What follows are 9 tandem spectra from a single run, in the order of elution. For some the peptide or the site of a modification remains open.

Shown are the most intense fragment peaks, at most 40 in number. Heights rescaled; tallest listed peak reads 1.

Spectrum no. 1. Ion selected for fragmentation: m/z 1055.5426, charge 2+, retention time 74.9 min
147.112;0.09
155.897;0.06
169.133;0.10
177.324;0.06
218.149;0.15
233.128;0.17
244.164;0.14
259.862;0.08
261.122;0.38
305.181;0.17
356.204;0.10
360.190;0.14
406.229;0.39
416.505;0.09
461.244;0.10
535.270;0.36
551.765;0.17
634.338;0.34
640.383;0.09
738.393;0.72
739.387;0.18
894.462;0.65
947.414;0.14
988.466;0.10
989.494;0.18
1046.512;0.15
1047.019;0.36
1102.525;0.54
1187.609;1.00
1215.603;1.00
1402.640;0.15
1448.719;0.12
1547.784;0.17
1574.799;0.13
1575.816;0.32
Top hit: QARPVADSYNIPYVETSAK via the M+1 peak
Estimated probability: 99%
Other candidates: none
Theoretical neutral mass: 2108.0538 Da
Bond coverage: 10 of 18
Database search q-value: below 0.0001
Annotation:
147.112	y1
218.149	y2
233.128	PY-28 internal
261.122	PY internal
305.181	y3
356.204	b3
360.190	PYV internal
406.229	y4
535.270	y5
551.765	b10^2
634.338	y6
738.393	b7
894.462	y8
1046.512	precursor-17^2
1047.019	precursor-17^2 isotope
1102.525	b10
1187.609	a11
1215.603	b11
1574.799	b14
1575.816	b14 isotope

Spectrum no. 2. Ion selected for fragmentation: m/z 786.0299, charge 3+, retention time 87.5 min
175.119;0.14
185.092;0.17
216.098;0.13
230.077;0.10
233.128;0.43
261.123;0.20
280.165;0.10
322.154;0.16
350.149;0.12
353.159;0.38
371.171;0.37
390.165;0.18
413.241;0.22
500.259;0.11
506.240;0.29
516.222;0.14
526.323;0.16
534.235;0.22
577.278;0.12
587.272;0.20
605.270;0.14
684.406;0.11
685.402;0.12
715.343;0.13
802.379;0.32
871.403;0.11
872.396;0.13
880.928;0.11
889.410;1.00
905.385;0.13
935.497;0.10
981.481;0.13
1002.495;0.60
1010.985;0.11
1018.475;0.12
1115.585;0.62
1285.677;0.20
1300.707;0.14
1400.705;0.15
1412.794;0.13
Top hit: DGYPYETEDGILISSQSHSTR via the M+1 peak
Estimated probability: 90%
Other candidates: none
Theoretical neutral mass: 2354.0662 Da
Bond coverage: 9 of 20
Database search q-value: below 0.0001
Annotation:
175.119	y1
216.098	SQ internal
233.128	YP-28 internal
261.123	YP internal
353.159	QSH internal
390.165	PYE internal
500.259	y4
715.343	y6
802.379	y7
871.403	y8-18
872.396	y8-17
889.410	y8
1002.495	y9
1115.585	y10
1285.677	y12
1400.705	y13

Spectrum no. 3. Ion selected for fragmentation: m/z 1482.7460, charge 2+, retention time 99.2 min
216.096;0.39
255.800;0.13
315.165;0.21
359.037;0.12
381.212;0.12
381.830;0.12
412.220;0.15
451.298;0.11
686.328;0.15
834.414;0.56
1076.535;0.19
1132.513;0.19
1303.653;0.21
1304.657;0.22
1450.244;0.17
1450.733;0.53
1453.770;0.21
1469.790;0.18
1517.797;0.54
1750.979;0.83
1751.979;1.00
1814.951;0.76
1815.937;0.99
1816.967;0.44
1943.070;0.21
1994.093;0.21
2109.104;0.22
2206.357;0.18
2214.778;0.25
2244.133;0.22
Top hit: SQVFSTAADNQPTVTIQVLEGERPM(+15.99)TK via the M+1 peak
Estimated probability: 85%
Other candidates: another sequence or form - 15%
Theoretical neutral mass: 2962.4706 Da
Bond coverage: 7 of 26
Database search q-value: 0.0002
Annotation:
216.096	b2
315.165	b3
834.414	y7
1076.535	y9
1132.513	b11-17
1303.653	y11
1304.657	y11 isotope
1450.244	precursor-64^2
1450.733	precursor-64^2 isotope
1517.797	y13
1814.951	y16

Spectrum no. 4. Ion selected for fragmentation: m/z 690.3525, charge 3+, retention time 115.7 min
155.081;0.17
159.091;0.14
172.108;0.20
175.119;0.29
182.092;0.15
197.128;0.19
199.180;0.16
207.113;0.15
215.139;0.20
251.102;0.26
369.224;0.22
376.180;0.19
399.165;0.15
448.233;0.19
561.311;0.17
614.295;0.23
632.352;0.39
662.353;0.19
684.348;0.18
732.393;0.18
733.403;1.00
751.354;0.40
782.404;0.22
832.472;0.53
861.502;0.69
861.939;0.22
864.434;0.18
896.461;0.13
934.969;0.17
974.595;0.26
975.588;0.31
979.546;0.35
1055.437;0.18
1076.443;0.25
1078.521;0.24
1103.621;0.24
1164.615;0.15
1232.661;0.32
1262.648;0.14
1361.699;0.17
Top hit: QAFSATTEEEIKTAIAAMR via the M+1 peak
Estimated probability: 99%
Other candidates: none
Theoretical neutral mass: 2067.0307 Da
Bond coverage: 11 of 18
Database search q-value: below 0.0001
Annotation:
172.108	a2
175.119	y1
182.092	b2-18
448.233	y4
561.311	y5
632.352	y6
684.348	precursor-17^3
733.403	y7
782.404	y14^2
861.502	y8
934.969	y17^2
1076.443	b10-18
1103.621	y10
1232.661	y11
1361.699	y12

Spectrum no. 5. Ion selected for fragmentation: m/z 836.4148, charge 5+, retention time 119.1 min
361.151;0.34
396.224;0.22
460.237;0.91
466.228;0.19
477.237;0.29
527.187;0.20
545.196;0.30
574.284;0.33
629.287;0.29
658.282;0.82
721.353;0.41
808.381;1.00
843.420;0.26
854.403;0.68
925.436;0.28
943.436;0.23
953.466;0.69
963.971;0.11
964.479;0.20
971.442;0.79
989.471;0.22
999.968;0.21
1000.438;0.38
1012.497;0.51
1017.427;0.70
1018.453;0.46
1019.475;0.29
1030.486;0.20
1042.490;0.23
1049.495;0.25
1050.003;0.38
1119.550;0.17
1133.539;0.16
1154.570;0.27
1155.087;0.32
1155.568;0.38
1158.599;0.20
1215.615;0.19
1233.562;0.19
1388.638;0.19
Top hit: EHDYLPVVVASPSDGEVTKEPPPKEELNFETLYFDGK via the M+2 peak
Estimated probability: 90%
Other candidates: none
Theoretical neutral mass: 4175.0263 Da
Bond coverage: 12 of 36
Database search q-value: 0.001
Annotation:
466.228	y4
477.237	b8^2
527.187	b4-18
545.196	b4
629.287	y5
658.282	b5
843.420	y7
854.403	b7
953.466	b8
963.971	y16^2
964.479	y16^2 isotope
989.471	y26^3
1012.497	b19^2
1119.550	y9
1233.562	y10

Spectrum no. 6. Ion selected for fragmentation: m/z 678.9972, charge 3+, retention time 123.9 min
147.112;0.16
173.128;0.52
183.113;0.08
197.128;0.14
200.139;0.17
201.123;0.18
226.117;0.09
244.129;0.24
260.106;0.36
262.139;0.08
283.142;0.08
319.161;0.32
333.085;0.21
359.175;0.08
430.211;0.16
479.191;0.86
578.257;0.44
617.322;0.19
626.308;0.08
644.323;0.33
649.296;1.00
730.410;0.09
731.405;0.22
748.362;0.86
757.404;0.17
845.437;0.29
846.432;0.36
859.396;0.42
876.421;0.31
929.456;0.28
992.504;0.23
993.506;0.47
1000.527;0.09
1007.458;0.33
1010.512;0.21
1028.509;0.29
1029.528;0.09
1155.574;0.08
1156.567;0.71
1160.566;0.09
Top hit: DKTEGLLDGVMQVAVC(+71.04)GTQ
Estimated probability: 50%
Other candidates: another sequence or form - 50%
Annotation:
226.117	b2-18
244.129	b2
260.106	MQ internal
359.175	VMQ internal
430.211	MQVA internal
479.191	y4
578.257	y5
626.308	b6-18
644.323	b6
649.296	y6
748.362	y7
757.404	b7
859.396	y8-17
876.421	y8
929.456	b9
1000.527	a10
1007.458	y9
1010.512	b10-18
1028.509	b10

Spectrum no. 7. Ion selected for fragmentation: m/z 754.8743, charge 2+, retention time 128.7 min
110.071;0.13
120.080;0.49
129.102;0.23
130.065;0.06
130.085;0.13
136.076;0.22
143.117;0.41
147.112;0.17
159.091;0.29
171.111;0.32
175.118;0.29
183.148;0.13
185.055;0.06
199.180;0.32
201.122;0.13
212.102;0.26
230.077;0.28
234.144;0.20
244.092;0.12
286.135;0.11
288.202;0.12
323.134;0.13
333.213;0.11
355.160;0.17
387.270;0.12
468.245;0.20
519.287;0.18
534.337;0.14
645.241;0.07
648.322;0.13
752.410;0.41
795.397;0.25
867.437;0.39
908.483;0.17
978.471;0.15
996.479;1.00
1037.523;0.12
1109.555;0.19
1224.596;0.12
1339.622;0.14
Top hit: unassigned

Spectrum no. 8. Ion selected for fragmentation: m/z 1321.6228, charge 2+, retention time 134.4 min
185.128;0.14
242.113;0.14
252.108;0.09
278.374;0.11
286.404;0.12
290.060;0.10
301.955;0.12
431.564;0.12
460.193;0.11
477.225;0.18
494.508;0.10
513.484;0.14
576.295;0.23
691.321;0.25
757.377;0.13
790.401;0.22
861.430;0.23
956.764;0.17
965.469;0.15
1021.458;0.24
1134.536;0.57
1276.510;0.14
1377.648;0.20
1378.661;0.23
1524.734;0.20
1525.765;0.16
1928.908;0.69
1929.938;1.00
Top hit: AIVN(+0.98)GEEPGSYFGSVLC(+57.02)AVDVDNTK
Estimated probability: 70%
Other candidates: AIVNGEEPGSYFGSVLC(+57.02)AVDVDNTK via the M+1 peak - 20%
The 1 Da shift has two readings: isotope or deamidation.
Annotation (first sequence):
185.128	b2
242.113	PGS internal
477.225	y4
576.295	y5
691.321	y6
790.401	y7
861.430	y8
1021.458	y9
1134.536	y10
1377.648	y13
1378.661	y13 isotope
1524.734	y14
1928.908	y18

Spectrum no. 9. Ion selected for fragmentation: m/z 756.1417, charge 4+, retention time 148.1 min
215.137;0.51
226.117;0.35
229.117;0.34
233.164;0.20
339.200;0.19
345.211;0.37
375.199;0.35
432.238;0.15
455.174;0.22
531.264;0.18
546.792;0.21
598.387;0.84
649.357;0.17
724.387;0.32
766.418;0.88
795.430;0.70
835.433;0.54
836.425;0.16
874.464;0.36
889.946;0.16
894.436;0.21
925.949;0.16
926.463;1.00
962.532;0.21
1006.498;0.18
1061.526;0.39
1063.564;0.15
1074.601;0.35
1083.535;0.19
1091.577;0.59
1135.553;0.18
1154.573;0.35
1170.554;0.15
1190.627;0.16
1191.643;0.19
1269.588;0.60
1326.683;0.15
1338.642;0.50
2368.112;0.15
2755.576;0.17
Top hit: DIEQILHQYTTLVKPAFEEFC(+57.02)LPTK via the M+1 peak
Estimated probability: 60%
Other candidates: another sequence or form - 40%
Annotation:
229.117	b2
345.211	y3
894.436	y7
1170.554	y9
1338.642	y11

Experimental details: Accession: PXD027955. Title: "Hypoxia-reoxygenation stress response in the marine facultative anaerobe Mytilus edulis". Organism: Mytilus edulis. The sample: material: digestive gland mitochondria; extract: phosphoprotein enrichment; treatment: hypoxia-reoxygenation (10 min anoxia, 15 min reoxygenation). The digesting enzyme was trypsin. The instrument used was Q Exactive.